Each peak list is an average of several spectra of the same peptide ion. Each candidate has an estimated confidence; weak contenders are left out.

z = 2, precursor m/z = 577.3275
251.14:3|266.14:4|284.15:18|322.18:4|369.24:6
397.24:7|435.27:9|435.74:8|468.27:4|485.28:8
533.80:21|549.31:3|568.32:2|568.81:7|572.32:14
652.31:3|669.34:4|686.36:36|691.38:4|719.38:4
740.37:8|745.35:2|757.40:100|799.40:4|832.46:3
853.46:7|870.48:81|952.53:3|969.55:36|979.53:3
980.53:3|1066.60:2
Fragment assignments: y2 (322.18) | y3 (435.27) | y4 (572.32) | y5 (686.36) | y6 (757.40) | y7 (870.48) | y7^2 (435.74) | y8 (969.55) | y8^2 (485.28) | y9 (1066.60) | y9^2 (533.80) | b3 (284.15) | b4 (397.24) | b5 (468.27) | b7 (719.38) | b8 (832.46) | b9 (979.53) | y5-NH3 (669.34) | y6-NH3 (740.37) | y7-NH3 (853.46) | y8-NH3 (952.53) | b3-H2O (266.14) | a4 (369.24) | a7 (691.38) | prec-H2O^2 (568.32) | prec-NH3^2 (568.81) | internal-HL (251.14) | b9 isotope (980.53)
Peptide candidates:
* SPVIANHLFR (confidence 99%)
Theoretical neutral mass: 1152.6404 Da | Residues whose order the peaks leave open: none

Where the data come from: The biological source of the sample is Zea mays. Tandem mass spectra were obtained by CID.